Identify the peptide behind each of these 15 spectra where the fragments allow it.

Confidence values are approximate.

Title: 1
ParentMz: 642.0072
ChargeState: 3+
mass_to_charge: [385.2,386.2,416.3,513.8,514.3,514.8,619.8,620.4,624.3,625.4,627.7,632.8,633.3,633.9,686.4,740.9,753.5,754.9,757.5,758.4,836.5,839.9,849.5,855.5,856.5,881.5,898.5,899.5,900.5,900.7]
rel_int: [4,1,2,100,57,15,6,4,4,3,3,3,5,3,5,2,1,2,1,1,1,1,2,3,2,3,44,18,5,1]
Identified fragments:
ion	m/z
y9++	513.8
y11++	619.8
b5	686.4
b7	898.5
y6-H2O	624.3
b7-NH3	881.5
b10-H2O++	632.8
b7 M+1	899.5
Sequence: [Carbamyl]-MLRLEPDLRDPEAVAR
Confidence: low, 40%

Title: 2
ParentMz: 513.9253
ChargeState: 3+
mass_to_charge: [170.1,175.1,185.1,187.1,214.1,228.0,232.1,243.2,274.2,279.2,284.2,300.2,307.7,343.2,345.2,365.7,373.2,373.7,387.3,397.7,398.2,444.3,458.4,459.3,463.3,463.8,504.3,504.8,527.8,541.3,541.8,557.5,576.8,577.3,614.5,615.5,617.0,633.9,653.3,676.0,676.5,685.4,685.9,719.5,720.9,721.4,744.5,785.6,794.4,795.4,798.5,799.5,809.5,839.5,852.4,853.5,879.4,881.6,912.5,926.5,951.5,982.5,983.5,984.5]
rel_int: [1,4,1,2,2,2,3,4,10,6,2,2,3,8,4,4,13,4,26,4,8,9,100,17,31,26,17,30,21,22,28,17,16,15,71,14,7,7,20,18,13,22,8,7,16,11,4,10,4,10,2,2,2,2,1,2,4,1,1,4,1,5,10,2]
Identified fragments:
ion	m/z
y1	175.1
y2	274.2
y3	387.3
y4	458.4
y5	557.5
y6	614.5
y6++	307.7
y7++	373.2
y12++	685.4
y13++	720.9
b7	795.4
b7++	398.2
b8	926.5
b8++	463.3
b9	983.5
b10++	541.8
b11++	577.3
b12++	633.9
y12-H2O++	676.5
y4 M+1	459.3
y6 M+1	615.5
Sequence: VAN[Deamidated]HDQEMGVAIVR
Confidence: low, 50%
Not ruled out: VANHDQ[Deamidated]EMGVAIVR (low, 45%)
The fragments leave the site open.

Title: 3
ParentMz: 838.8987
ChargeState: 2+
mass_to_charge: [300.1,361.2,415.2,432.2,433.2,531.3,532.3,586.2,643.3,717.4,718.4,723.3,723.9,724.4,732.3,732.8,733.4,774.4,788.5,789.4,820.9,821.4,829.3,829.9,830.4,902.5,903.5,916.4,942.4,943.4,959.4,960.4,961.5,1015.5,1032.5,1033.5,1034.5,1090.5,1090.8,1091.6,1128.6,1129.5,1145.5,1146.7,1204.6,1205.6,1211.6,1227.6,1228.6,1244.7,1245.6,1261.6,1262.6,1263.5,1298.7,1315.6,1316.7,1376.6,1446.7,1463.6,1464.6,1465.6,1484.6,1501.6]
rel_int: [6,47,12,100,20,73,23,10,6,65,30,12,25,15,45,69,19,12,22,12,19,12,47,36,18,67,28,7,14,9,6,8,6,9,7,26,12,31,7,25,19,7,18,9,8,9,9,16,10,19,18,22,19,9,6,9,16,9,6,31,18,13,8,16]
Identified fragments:
ion	m/z
y2	361.2
y3	432.2
y4	531.3
y5	717.4
y6	788.5
y7	903.5
y8	1034.5
y9	1091.6
y10	1205.6
y11	1262.6
y13++	732.8
b3	300.1
b4	415.2
b6	586.2
b7	643.3
b8	774.4
b10	960.4
b13	1316.7
y13-H2O	1446.7
y13-H2O++	723.9
b10-H2O	942.4
b11-H2O	1128.6
b12-H2O	1227.6
b13-H2O	1298.7
b14-H2O	1484.6
p-H2O++	829.9
y3 M+1	433.2
y4 M+1	532.3
y5 M+1	718.4
y6 M+1	789.4
b10 M+1	961.5
y11 M+1	1263.5
Sequence: IVSDGNGMN[Deamidated]AWVAWR
Confidence: moderate, 65%
Not ruled out: IVSDGN[Deamidated]GMNAWVAWR (very low, 20%)
The fragments leave the site open.

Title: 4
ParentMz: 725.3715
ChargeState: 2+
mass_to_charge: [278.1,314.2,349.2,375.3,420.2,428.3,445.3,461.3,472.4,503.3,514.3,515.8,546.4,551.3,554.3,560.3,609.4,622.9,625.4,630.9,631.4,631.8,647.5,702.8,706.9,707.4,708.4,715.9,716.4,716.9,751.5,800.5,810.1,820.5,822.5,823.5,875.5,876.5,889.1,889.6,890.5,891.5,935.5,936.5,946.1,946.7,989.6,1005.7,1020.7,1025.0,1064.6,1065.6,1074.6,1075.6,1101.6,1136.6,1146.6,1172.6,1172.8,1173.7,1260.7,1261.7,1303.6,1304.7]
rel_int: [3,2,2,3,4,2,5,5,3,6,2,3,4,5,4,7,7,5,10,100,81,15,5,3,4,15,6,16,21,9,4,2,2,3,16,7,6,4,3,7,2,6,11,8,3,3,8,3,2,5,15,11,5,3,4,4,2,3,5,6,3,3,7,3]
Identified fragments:
ion	m/z
y3	375.3
y4	503.3
y5	560.3
y6	707.4
y7	822.5
y8	935.5
y9	1064.6
y11	1260.7
y11++	630.9
b5	514.3
b8	889.6
b10	1074.6
b11	1173.7
y10-NH3	1146.6
b6-H2O	609.4
p-H2O++	715.9
y6 M+1	708.4
y7 M+1	823.5
b8 M+1	890.5
y8 M+1	936.5
y9 M+1	1065.6
b10 M+1	1075.6
y11 M+1	1261.7
Sequence: STPVELDFGQVEK picked at isotope +1
Confidence: very high, 99%

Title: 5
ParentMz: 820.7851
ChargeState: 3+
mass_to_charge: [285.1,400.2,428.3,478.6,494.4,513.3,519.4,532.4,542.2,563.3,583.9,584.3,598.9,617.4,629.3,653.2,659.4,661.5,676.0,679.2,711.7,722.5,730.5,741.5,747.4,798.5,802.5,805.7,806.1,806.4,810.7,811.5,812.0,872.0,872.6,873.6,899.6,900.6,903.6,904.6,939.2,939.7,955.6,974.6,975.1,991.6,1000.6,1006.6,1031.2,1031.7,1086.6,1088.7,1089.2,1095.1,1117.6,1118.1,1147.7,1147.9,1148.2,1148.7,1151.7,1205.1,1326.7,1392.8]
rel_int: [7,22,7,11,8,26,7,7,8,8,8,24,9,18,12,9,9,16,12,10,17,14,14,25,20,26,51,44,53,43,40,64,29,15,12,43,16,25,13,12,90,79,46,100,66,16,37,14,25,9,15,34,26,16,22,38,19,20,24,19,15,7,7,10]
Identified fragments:
ion	m/z
y9	955.6
y9++	478.6
y11++	563.3
y18++	939.2
y19++	974.6
y20++	1031.2
y21++	1088.7
b3	285.1
b4	400.2
b5	513.3
b6	584.3
b14	1392.8
y7-H2O	741.5
b13-H2O++	659.4
Sequence: [Carbamyl]-GLADLAPTVLDLLGLPVPEPMTGK
Confidence: low, 40%

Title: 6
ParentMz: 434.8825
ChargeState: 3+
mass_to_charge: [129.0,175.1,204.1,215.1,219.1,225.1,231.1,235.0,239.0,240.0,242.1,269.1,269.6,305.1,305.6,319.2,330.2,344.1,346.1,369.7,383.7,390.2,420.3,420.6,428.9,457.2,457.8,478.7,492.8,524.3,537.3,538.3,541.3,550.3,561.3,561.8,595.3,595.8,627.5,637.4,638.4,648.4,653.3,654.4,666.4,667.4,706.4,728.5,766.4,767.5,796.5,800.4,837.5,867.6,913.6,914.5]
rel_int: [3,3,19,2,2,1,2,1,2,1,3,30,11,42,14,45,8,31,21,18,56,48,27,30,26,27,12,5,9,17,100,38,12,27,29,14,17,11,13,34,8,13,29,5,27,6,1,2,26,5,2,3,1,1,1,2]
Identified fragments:
ion	m/z
y2	204.1
y3	319.2
y4	390.2
y5	537.3
y5++	269.1
y6	666.4
y11++	595.3
b6	637.4
b7	766.4
b8++	457.2
b9++	492.8
b10++	550.3
y6-H2O	648.4
b10-H2O++	541.3
b7++ or y7++	383.7
p-H2O+++	428.9
b6 M+1	638.4
y6 M+1	667.4
b7 M+1	767.5
Sequence: ITHEGVEFAN[Deamidated]GK
Confidence: very high, 99%

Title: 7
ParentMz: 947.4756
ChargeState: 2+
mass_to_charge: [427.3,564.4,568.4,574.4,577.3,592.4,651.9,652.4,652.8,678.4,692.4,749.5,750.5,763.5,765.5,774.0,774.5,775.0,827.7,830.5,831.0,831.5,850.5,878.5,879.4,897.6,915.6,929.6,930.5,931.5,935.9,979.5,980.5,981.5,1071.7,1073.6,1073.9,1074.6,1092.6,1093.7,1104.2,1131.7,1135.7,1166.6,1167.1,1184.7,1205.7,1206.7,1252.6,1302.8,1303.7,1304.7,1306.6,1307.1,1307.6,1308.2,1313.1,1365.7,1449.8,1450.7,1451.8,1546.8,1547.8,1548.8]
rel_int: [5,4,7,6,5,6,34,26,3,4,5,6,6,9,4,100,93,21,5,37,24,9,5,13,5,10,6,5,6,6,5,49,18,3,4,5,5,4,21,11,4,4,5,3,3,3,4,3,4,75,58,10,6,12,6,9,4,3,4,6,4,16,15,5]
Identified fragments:
ion	m/z
y5	577.3
y6	692.4
y7	763.5
y8	878.5
y9	979.5
y10	1092.6
y11	1205.7
y12	1302.8
y12++	651.9
y13	1449.8
y14	1546.8
y14++	774.0
y15++	830.5
b5	592.4
b8	915.6
b10	1131.7
b4-H2O	427.3
b5-H2O	574.4
b8-H2O	897.6
b11-H2O	1184.7
a5	564.4
y8 M+1	879.4
y9 M+1	980.5
y10 M+1	1093.7
y11 M+1	1206.7
y12 M+1	1303.7
y14 M+1	1547.8
Sequence: FSLPFPLITDADEAVCR
Confidence: very high, 99%

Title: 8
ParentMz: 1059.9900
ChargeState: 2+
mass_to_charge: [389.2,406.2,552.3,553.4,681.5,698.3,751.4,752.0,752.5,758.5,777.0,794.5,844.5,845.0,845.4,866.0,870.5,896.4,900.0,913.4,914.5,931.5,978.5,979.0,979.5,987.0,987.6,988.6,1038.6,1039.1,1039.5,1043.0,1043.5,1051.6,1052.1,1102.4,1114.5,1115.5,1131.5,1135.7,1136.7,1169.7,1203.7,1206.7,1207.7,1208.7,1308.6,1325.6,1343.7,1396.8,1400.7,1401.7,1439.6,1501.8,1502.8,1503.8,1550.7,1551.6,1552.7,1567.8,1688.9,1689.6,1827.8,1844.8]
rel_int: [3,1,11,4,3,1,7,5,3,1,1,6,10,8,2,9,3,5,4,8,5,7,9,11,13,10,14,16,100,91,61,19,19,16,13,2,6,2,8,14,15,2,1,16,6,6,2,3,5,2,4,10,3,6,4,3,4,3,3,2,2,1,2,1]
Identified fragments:
ion	m/z
y3	389.2
y4	552.3
y5	681.5
y6	794.5
y7	931.5
y8	988.6
y9	1135.7
y10	1206.7
y11	1343.7
y12	1400.7
y13	1501.8
y13++	751.4
y15++	844.5
b9	913.4
b11	1131.5
b13	1325.6
b15	1567.8
b16++	866.0
b18++	987.0
y16-H2O++	900.0
b9-NH3	896.4
b11-NH3	1114.5
b13-NH3	1308.6
b15-NH3	1550.7
y4 M+1	553.4
b11-NH3 M+1	1115.5
y10 M+1	1207.7
y13 M+1	1502.8
b15-NH3 M+1	1551.6
Sequence: [Carbamyl]-STAEGETGHAFGHLEYLEK
Confidence: moderate, 75%

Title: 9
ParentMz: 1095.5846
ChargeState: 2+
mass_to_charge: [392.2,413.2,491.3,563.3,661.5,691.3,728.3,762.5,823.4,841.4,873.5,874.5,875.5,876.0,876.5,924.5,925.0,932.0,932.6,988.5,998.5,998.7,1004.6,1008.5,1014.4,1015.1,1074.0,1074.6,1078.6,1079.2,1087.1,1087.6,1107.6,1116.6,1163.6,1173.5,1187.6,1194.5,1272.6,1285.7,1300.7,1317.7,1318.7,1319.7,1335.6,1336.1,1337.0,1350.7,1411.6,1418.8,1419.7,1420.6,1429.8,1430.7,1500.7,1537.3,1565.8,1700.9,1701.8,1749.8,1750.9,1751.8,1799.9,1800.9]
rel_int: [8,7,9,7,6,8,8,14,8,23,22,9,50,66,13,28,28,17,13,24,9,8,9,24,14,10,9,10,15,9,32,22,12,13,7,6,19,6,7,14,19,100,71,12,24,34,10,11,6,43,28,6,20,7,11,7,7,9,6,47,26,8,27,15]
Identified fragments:
ion	m/z
y9	1008.5
y10	1107.6
y12	1317.7
y13	1418.8
y14	1565.8
y16	1749.8
y16++	876.0
y17++	932.0
b8	873.5
y12-NH3	1300.7
b8 M+1	874.5
y12 M+1	1318.7
y13 M+1	1419.7
y16 M+1	1750.9
Sequence: LVDLPSFTPIVDQYGN[Deamidated]AIVK
Confidence: moderate, 65%
Not ruled out: LVDLPSFTPIVDQ[Deamidated]YGNAIVK (very low, 20%)
The fragments leave the site open.

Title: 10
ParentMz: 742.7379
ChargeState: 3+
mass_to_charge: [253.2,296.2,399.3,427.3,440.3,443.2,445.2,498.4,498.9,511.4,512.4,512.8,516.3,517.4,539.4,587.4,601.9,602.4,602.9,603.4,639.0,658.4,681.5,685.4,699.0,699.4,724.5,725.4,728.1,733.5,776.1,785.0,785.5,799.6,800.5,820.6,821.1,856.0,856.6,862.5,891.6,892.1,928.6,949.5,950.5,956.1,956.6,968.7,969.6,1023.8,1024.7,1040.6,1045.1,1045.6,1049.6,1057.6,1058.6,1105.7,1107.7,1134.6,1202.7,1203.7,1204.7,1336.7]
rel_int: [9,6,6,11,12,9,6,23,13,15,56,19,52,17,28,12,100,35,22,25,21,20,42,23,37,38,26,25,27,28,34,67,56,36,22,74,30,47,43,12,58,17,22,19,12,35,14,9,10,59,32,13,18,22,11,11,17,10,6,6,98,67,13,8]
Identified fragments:
ion	m/z
y5	699.4
y6	862.5
y7	949.5
y9	1105.7
y10	1202.7
y10++	601.9
b4	440.3
b5	539.4
b7	724.5
b8++	427.3
b10	1023.8
b10++	512.4
b13++	639.0
b16++	821.1
y5-H2O	681.5
y18-H2O++	969.6
b2-NH3	253.2
a5	511.4
y7 M+1	950.5
b10 M+1	1024.7
y10 M+1	1203.7
Sequence: IRLGVKGEAVPGVSYNFQYK picked at isotope +1
Confidence: high, 85%

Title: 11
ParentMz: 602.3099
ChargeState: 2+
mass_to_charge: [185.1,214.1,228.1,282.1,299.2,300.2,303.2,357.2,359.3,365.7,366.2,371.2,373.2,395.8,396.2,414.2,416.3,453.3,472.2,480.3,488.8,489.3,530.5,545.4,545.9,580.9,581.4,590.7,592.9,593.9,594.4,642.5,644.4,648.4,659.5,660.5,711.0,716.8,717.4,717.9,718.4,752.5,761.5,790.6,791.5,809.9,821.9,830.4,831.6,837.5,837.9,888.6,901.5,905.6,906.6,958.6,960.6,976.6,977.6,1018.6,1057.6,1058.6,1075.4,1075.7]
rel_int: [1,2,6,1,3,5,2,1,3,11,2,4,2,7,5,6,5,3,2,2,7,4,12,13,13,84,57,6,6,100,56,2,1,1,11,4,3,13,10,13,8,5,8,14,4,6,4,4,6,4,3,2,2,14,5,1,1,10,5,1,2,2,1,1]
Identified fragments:
ion	m/z
y2	303.2
y3	416.3
y4	530.5
y5	659.5
y6	790.6
y6++	395.8
y7	905.6
y7++	453.3
y8	976.6
y8++	488.8
b2	228.1
b3	299.2
b4	414.2
b8	901.5
b9	1057.6
y8-H2O	958.6
b4-H2O	396.2
b5 or y9++	545.4
y5 M+1	660.5
y6 M+1	791.5
y7 M+1	906.6
y8 M+1	977.6
Sequence: [Carbamyl]-ALADMENLRK
Confidence: high, 85%

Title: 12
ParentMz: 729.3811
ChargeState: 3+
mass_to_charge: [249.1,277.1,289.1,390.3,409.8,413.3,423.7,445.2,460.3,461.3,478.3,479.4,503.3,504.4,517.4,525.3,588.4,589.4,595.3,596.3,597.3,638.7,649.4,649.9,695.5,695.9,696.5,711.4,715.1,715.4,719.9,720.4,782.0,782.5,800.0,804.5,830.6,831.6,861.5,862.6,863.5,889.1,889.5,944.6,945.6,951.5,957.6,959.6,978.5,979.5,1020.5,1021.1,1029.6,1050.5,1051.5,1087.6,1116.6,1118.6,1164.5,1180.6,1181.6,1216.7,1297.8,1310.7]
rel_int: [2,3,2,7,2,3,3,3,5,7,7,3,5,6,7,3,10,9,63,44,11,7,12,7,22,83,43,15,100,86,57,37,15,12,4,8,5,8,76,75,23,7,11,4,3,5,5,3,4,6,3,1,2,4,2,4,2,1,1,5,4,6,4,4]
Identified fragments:
ion	m/z
y4	517.4
y5	588.4
y7	830.6
y8	959.6
y10	1087.6
y12	1297.8
y12++	649.4
y15++	782.0
y16++	831.6
y17++	889.1
y18++	957.6
b5	525.3
b9	889.5
b9++	445.2
b16++	800.0
b18+++	595.3
b20++	1020.5
Sequence: [Carbamyl]-AGTHDVHGAPLGAEEIALTRK
Confidence: very low, 30%

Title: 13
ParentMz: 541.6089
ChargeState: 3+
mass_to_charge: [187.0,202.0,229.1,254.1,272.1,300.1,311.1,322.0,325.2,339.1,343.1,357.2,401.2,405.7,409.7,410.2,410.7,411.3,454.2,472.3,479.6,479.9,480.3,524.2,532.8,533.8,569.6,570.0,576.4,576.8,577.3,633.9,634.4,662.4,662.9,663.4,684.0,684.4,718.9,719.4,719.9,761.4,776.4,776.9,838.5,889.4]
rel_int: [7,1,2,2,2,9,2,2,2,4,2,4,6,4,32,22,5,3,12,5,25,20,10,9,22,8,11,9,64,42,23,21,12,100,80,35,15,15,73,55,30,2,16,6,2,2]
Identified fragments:
ion	m/z
y7++	405.7
y10++	576.4
y11++	633.9
y12++	662.4
y13++	718.9
y13+++	479.6
y14++	776.4
b2	187.0
b3	300.1
b4	357.2
b5	472.3
b4-H2O	339.1
b5-H2O	454.2
a3	272.1
Sequence: ADLGN[Deamidated]PMIRMPAHAK
Confidence: high, 90%

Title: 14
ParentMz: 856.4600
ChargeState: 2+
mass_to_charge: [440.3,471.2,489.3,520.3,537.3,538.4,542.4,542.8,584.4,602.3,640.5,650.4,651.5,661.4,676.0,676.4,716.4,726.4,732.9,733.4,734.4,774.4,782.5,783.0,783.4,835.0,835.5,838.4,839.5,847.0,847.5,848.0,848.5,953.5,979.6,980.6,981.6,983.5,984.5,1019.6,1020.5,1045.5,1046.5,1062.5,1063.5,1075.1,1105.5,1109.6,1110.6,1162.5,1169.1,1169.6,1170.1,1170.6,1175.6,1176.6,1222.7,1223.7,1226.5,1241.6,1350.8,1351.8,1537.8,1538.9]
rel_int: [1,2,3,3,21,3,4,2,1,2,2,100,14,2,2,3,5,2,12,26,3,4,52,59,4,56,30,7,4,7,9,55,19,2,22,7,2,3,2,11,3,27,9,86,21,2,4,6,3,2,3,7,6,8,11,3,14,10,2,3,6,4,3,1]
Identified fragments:
ion	m/z
y4	440.3
y5	537.3
y6	650.4
y9	979.6
y11	1241.6
b6	733.4
b9	1062.5
b10	1175.6
b14	1537.8
y5-NH3	520.3
y14-H2O++	782.5
b6-NH3	716.4
b9-NH3	1045.5
p-H2O++	847.5
y5 M+1	538.4
y6 M+1	651.5
b6 M+1	734.4
y9 M+1	980.6
b9-NH3 M+1	1046.5
b9 M+1	1063.5
b10 M+1	1176.6
b14 M+1	1538.9
Sequence: [Carbamyl]-SLARFDLTDIPPAPR
Confidence: moderate, 75%

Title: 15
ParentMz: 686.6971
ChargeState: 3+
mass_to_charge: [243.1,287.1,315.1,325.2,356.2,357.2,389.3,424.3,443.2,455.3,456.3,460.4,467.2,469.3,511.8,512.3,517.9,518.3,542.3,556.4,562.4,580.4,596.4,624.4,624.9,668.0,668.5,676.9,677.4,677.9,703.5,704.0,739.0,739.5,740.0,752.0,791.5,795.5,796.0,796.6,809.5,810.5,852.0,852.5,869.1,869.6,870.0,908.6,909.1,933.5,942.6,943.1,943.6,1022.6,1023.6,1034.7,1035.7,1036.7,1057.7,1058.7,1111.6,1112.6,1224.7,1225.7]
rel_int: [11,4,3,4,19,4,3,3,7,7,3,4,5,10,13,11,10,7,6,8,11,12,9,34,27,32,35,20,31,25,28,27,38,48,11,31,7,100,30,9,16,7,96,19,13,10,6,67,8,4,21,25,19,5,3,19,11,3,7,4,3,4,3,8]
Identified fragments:
ion	m/z
y12++	703.5
y13++	752.0
y14++	795.5
y15++	852.0
y16++	908.6
b2	243.1
b3	356.2
b4	469.3
b5	556.4
b17++	942.6
y4-H2O	518.3
b17-H2O++	933.5
b3 M+1	357.2
Sequence: [Carbamyl]-AQIISPLLGQSAHYPTYR
Confidence: very low, 35%

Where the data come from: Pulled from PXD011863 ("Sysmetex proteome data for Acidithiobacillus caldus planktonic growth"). In terms of species, the sample is from Acidithiobacillus caldus. Part of a biomining project studying planktonic and mineral-attached (biofilm) cells of acidophilic bacteria during chalcopyrite bioleaching, alone or in combinations and inoculation orders. This dataset holds proteomes of planktonic Acidithiobacillus caldus cells. Digest: trypsin. Measured on LTQ Orbitrap Elite. Fragment tolerance: 0.5 m/z.